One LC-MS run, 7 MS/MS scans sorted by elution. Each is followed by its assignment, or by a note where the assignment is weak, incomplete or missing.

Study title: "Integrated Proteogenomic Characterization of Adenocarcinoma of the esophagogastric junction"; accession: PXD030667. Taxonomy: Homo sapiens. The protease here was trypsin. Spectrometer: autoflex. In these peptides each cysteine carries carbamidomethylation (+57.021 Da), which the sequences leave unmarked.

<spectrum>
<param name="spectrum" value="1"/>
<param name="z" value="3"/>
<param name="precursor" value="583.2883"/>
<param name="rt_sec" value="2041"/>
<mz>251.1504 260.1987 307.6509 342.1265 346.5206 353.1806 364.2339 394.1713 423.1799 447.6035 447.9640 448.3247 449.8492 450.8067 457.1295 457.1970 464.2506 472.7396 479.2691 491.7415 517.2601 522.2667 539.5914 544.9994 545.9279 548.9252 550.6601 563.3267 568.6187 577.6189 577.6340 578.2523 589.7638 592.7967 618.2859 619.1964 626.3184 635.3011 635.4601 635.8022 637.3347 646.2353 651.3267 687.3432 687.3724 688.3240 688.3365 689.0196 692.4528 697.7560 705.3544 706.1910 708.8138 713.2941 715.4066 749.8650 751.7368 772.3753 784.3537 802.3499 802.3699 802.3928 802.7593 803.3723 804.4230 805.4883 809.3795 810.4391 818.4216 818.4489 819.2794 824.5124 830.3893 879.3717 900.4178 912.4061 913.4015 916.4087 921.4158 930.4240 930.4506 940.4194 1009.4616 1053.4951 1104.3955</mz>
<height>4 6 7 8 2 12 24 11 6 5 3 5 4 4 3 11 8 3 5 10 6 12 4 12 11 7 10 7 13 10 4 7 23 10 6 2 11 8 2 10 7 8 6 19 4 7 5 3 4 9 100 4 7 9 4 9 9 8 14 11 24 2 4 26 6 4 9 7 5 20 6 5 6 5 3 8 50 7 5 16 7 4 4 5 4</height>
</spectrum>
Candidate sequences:
1. IHIDPEIQDGS[-18.0106]PTTSR 0.60
2. IHIDPEIQDGSPTTS[-18.0106]R 0.15
3. IHIDPEIQD[-18.0106]GSPTTSR 0.05
The fragments leave the site open.
From protein: PDZ and LIM domain protein 4 (PDLIM4, P50479)
Measured neutral mass: 1746.843 Da
Fragment ions, taking the likeliest candidate: 251.1504 is b2, 353.1806 is b6^2, 364.2339 is b3, 457.1970 is y9-NH3^2, 464.2506 is y4, 479.2691 is b4, 522.2667 is y10^2, 577.6189 is parent-NH3^3, 635.3011 is y12^2, 635.8022 is y12^2 isotope, 687.3432 is y7, 705.3544 is b6, 784.3537 is y8-H2O, 802.3699 is y8, 809.3795 is y15-NH3^2, 818.4489 is b7, 912.4061 is y9-H2O, 913.4015 is y9-NH3, 930.4240 is y9

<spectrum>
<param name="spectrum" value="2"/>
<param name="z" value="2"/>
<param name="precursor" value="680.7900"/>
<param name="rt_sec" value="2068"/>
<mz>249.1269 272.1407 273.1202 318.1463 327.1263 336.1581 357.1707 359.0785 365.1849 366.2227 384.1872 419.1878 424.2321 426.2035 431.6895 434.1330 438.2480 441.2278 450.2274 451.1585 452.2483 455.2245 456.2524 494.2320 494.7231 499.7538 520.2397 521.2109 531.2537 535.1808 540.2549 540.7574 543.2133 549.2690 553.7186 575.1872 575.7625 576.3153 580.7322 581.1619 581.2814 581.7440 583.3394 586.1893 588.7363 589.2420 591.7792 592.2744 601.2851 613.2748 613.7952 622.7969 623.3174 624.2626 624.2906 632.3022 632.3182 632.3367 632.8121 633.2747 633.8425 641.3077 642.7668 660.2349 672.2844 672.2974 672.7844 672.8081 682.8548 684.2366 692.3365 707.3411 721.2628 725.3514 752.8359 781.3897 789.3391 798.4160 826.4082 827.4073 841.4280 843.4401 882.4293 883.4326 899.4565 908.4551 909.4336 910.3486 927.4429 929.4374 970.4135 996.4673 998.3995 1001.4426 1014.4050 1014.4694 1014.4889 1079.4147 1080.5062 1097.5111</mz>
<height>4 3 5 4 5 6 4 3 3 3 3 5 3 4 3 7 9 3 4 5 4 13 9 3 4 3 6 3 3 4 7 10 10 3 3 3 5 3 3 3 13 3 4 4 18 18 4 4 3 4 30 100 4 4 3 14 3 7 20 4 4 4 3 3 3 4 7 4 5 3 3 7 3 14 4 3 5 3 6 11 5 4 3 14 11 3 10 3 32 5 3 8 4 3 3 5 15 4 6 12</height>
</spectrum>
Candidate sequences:
1. EGLRPGDTTST[+79.9663]F 0.90
2. EGLRPGDTTS[+79.9663]TF 0.05
The fragments leave the site open.
Chemical formula: C54H86N15O24P
From protein: Protein kinase C iota type (PRKCI, P41743)
Measured neutral mass: 1359.565 Da
Fragment ions, taking the likeliest candidate: 249.1269 is y2-H3PO4, 336.1581 is y3-H3PO4, 434.1330 is y3, 438.2480 is b4-H2O, 455.2245 is b9-H2O^2, 456.2524 is b4, 535.1808 is y4, 549.2690 is b11-H3PO4^2, 589.2420 is b11-H2O^2, 672.2844 is parent-NH3^2, 707.3411 is b7-H2O, 725.3514 is b7, 798.4160 is a8, 826.4082 is b8, 899.4565 is a9, 909.4336 is b9-H2O, 927.4429 is b9, 996.4673 is b10-H2O, 1014.4889 is b10, 1097.5111 is b11-H3PO4

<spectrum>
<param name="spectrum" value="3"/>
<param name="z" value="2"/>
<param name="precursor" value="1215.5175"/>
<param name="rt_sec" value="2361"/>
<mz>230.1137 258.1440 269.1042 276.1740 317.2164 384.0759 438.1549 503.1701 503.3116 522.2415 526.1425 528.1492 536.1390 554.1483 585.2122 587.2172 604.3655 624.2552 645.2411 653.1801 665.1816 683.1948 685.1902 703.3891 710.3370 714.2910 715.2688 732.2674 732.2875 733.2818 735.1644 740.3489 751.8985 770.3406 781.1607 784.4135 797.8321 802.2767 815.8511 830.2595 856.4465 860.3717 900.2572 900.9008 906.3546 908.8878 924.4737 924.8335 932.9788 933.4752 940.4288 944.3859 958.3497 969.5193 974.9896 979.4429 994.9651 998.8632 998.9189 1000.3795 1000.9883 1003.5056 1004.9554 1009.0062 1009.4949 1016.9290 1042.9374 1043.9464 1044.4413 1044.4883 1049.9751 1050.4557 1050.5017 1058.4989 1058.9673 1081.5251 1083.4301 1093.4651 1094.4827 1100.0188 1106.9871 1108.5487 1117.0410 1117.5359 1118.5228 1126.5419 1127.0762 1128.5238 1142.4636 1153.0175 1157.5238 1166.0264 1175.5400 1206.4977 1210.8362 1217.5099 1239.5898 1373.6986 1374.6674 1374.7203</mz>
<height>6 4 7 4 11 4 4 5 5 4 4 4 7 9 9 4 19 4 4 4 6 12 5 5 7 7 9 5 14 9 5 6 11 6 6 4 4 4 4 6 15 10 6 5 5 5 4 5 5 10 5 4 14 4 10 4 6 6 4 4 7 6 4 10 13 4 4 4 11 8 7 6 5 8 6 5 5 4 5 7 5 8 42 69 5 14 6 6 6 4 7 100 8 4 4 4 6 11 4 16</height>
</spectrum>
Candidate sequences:
1. S[+79.9663]EST[+79.9663]SEFKPGYSLHDTSVAVK via the M+1 peak 0.40
2. S[+79.9663]ESTS[+79.9663]EFKPGYSLHDTSVAVK via the M+1 peak 0.35
3. S[+79.9663]ES[+79.9663]TSEFKPGYSLHDTSVAVK via the M+1 peak 0.15
The fragments leave the site open.
From protein: Probable G-protein coupled receptor 34 (GPR34, Q9UPC5)
Measured neutral mass: 2429.020 Da (M+1 peak)
Fragment ions, taking the likeliest candidate: 258.1440 is int SVA, 317.2164 is y3, 384.0759 is b3, 503.3116 is y5, 554.1483 is b5-H3PO4, 604.3655 is y6, 683.1948 is b6-H3PO4, 781.1607 is b6, 830.2595 is b7-H3PO4, 856.4465 is y8, 924.4737 is y17-NH3^2, 932.9788 is y17^2, 933.4752 is y17^2 isotope, 958.3497 is b8-H3PO4, 969.5193 is y9, 998.8632 is b17-NH3^2, 1058.4989 is y19-NH3^2, 1083.4301 is b19-H2O^2, 1166.0264 is parent-H3PO4^2, 1206.4977 is parent-NH3^2, 1373.6986 is y13

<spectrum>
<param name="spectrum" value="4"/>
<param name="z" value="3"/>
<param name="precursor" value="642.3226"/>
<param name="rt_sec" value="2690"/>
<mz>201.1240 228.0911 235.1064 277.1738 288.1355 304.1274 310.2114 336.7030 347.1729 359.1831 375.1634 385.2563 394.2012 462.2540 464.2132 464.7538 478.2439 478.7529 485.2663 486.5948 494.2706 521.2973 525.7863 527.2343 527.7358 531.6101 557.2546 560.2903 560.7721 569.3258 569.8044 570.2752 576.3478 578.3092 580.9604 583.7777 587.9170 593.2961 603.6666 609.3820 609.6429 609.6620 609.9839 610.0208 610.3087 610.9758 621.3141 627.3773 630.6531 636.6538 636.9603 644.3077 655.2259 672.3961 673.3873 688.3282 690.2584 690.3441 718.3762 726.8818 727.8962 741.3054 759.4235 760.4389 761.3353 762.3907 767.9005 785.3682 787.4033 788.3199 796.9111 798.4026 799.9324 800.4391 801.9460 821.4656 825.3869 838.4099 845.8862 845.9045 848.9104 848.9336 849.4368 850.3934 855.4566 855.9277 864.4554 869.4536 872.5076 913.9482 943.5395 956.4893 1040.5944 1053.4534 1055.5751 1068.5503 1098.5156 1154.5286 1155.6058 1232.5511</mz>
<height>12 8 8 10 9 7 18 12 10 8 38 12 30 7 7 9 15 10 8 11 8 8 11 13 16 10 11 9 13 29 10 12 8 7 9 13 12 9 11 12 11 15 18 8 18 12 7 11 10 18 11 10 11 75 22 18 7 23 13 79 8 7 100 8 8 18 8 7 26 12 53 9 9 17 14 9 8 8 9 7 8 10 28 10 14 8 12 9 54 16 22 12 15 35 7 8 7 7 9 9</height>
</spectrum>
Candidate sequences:
1. VETKYS[+79.9663]PPAISPLVSEK 0.98
Chemical formula: C84H138N19O30P
From protein: Ubiquitin carboxyl-terminal hydrolase 10 (USP10, Q14694)
Measured neutral mass: 1923.946 Da
Fragment ions: 201.1240 is a2, 310.2114 is int PLV, 336.7030 is y6^2, 394.2012 is b7-H3PO4^2, 462.2540 is y4, 478.2439 is b9-H3PO4^2, 527.2343 is b9^2, 527.7358 is b9^2 isotope, 569.3258 is y11^2, 578.3092 is b11-H3PO4^2, 583.7777 is b10^2, 609.6620 is parent-H3PO4^3, 621.3141 is b5, 636.6538 is parent-NH3^3, 644.3077 is y12-NH3^2, 672.3961 is y6, 690.3441 is b6-H3PO4, 759.4235 is y7, 787.4033 is b7-H3PO4, 788.3199 is b6, 798.4026 is y14^2, 799.9324 is y15-H3PO4^2, 800.4391 is y15-H3PO4^2 isotope, 848.9336 is y15^2, 864.4554 is y16-H3PO4^2, 872.5076 is y8, 943.5395 is y9, 1040.5944 is y10, 1053.4534 is b9, 1155.6058 is b11-H3PO4

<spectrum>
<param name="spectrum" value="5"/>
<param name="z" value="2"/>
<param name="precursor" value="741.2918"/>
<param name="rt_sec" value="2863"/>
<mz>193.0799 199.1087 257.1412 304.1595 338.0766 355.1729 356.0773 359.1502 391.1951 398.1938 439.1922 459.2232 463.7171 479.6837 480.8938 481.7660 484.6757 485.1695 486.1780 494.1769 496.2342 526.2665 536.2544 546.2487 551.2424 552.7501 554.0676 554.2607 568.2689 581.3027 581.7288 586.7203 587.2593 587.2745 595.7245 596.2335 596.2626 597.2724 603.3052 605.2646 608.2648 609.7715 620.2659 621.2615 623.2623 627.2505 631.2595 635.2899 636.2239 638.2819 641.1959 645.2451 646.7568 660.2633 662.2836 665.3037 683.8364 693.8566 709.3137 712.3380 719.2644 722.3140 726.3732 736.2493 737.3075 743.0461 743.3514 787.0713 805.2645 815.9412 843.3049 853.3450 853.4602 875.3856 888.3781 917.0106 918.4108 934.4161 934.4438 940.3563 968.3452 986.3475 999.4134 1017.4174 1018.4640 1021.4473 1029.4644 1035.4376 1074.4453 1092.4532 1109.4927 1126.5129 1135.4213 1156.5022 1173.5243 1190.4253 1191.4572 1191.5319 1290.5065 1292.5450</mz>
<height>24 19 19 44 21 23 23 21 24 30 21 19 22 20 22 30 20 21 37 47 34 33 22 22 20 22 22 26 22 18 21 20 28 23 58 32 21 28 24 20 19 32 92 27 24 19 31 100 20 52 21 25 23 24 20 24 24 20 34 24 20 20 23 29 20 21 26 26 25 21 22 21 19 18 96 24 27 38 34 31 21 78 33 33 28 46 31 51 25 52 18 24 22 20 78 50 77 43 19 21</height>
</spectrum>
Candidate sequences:
1. S[+79.9663]STPPGESYFGVSS 0.90
2. SST[+79.9663]PPGESYFGVSS 0.05
The fragments leave the site open.
Chemical formula: C61H89N14O27P
From protein: Serine/arginine repetitive matrix protein 2 (SRRM2, Q9UQ35)
Measured neutral mass: 1480.569 Da
Fragment ions, taking the likeliest candidate: 193.0799 is y2, 338.0766 is b3-H2O, 356.0773 is b3, 391.1951 is int FGVS, 496.2342 is y5, 638.2819 is b7-H3PO4, 736.2493 is b7, 805.2645 is b8-H2O, 875.3856 is y8, 888.3781 is b9-H3PO4, 968.3452 is b9-H2O, 986.3475 is b9, 1029.4644 is y10, 1035.4376 is b10-H3PO4, 1092.4532 is b11-H3PO4, 1126.5129 is y11, 1190.4253 is b11, 1191.5319 is b12-H3PO4

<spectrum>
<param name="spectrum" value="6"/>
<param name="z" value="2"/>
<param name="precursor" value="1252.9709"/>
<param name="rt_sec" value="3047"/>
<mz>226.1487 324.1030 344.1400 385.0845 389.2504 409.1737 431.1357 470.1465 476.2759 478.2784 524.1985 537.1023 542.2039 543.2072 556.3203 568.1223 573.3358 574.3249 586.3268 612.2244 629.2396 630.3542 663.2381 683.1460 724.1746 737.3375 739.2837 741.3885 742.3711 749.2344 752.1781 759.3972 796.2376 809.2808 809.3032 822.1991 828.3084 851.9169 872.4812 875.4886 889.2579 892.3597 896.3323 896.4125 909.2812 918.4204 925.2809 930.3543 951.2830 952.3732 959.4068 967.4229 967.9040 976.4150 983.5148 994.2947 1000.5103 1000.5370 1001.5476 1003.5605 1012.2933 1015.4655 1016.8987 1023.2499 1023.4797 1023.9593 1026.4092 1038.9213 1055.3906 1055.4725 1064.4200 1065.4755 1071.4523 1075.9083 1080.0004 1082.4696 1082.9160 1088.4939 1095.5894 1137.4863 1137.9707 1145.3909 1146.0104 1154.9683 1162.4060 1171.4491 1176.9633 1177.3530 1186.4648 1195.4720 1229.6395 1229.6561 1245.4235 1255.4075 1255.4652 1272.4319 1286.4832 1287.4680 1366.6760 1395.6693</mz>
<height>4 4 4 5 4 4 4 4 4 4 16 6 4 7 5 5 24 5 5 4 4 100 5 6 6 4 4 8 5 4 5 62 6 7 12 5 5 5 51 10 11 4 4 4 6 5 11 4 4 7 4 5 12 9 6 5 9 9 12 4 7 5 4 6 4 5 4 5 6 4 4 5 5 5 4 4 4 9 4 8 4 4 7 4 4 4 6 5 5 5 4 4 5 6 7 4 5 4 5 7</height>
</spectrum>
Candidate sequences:
1. ELDDS[+79.9663]SS[+79.9663]ESS[+79.9663]DLQLEGPSTLR 0.45
2. ELDDSS[+79.9663]S[+79.9663]ESS[+79.9663]DLQLEGPSTLR 0.20
3. ELDDS[+79.9663]SS[+79.9663]ES[+79.9663]SDLQLEGPSTLR 0.10
4. ELDDS[+79.9663]S[+79.9663]SESS[+79.9663]DLQLEGPSTLR 0.05
The fragments leave the site open.
Measured neutral mass: 2503.927 Da
Fragment ions, taking the likeliest candidate: 389.2504 is y3, 476.2759 is y4, 542.2039 is b5-H3PO4, 573.3358 is y5, 629.2396 is b6-H3PO4, 630.3542 is y6, 741.3885 is y7-H2O, 742.3711 is y7-NH3, 759.3972 is y7, 796.2376 is b7-H3PO4, 872.4812 is y8, 925.2809 is b8-H3PO4, 967.9040 is y17-H3PO4^2, 983.5148 is y9-NH3, 1000.5370 is y9, 1001.5476 is y9 isotope, 1023.2499 is b8, 1082.9160 is y19-H3PO4^2, 1395.6693 is y12

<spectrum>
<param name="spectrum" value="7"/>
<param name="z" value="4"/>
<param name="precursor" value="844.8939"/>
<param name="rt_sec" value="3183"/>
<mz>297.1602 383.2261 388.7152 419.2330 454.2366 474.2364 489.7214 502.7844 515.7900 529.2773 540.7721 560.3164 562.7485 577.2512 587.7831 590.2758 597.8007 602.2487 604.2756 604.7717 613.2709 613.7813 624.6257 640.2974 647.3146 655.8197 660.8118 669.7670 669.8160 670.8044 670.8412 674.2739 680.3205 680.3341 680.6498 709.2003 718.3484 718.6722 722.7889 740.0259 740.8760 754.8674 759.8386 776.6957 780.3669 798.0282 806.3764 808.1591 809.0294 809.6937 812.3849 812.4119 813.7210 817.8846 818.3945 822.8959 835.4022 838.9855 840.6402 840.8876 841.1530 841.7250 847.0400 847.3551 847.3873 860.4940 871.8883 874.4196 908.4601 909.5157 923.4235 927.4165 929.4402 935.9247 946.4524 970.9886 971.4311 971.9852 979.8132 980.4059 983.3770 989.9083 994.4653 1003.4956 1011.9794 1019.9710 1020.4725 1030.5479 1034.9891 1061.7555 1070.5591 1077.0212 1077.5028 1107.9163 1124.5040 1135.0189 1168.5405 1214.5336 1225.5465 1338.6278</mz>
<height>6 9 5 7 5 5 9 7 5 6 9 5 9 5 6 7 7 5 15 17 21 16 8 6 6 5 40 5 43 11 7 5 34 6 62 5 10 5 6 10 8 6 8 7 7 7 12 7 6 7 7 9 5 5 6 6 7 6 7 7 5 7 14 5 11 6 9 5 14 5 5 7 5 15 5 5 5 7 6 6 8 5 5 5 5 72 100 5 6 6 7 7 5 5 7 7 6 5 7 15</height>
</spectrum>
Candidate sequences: unidentified
Measured neutral mass: 3375.546 Da